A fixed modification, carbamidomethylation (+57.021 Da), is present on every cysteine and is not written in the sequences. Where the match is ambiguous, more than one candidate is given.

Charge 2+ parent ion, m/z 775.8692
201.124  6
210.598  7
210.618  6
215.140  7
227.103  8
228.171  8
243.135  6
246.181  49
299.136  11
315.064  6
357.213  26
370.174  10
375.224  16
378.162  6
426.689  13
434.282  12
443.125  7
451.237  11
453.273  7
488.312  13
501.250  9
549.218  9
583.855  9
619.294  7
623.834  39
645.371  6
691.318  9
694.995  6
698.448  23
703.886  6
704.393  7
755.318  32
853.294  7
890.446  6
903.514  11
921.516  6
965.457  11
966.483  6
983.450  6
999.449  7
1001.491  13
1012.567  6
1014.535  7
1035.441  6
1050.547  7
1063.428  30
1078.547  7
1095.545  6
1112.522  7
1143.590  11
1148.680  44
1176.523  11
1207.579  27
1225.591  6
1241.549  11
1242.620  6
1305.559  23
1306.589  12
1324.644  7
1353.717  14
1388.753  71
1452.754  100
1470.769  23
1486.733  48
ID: (ac)-M(ox)DPQRS(ph)PLLEVK
Confidence: secure
Calculated mass: 1549.7211 Da | Precursor mass error: +1.7 ppm | Share of listed intensity explained: 43% | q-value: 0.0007 | Organism: Homo sapiens | Observed mass: 1549.724 Da | Order not shown by the fragments: M1-D2, P3-S6, P7-L8, V11-K12
Annotated peaks:
201.124  6 <unknown>
210.598  7 <unknown>
210.618  6 <unknown>
215.140  7 <unknown>
227.103  8 <unknown>
228.171  8 <y2-H2O>
243.135  6 <unknown>
246.181  49 <y2>
299.136  11 <unknown>
315.064  6 <unknown>
357.213  26 <y3-H2O>
370.174  10 <unknown>
375.224  16 <y3>
378.162  6 <b6-H3PO4^2+>
426.689  13 <b7-H3PO4^2+>
434.282  12 <unknown>
443.125  7 <unknown>
451.237  11 <unknown>
453.273  7 <int(PLLE)>
488.312  13 <y4>
501.250  9 <unknown>
549.218  9 <int(PQRS(ph))>
583.855  9 <unknown>
619.294  7 <unknown>
623.834  39 <y10^2+>
645.371  6 <unknown>
691.318  9 <unknown>
694.995  6 <unknown>
698.448  23 <y6>
703.886  6 <unknown>
704.393  7 <unknown>
755.318  32 <b6-H3PO4>
853.294  7 <b6>
890.446  6 <unknown>
903.514  11 <unknown>
921.516  6 <unknown>
965.457  11 <b8-H3PO4>
966.483  6 <unknown>
983.450  6 <unknown>
999.449  7 <unknown>
1001.491  13 <unknown>
1012.567  6 <unknown>
1014.535  7 <unknown>
1035.441  6 <a8>
1050.547  7 <unknown>
1063.428  30 <b8>
1078.547  7 <b9-H3PO4>
1095.545  6 <unknown>
1112.522  7 <b9-CH4SO>
1143.590  11 <unknown>
1148.680  44 <y10-H3PO4>
1176.523  11 <b9>
1207.579  27 <b10-H3PO4>
1225.591  6 <unknown>
1241.549  11 <unknown>
1242.620  6 <unknown>
1305.559  23 <b10>
1306.589  12 <unknown>
1324.644  7 <unknown>
1353.717  14 <unknown>
1388.753  71 <unknown>
1452.754  100 <unknown>
1470.769  23 <unknown>
1486.733  48 <unknown>

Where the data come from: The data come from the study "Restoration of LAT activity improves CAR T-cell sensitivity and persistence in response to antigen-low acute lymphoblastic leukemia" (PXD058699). Sample source (organism): Homo sapiens. Digestion enzyme: trypsin. For these measurements the instrument was Q Exactive HF-X. Fragment peaks have been charge-reduced to 1+ wherever their charge could be determined.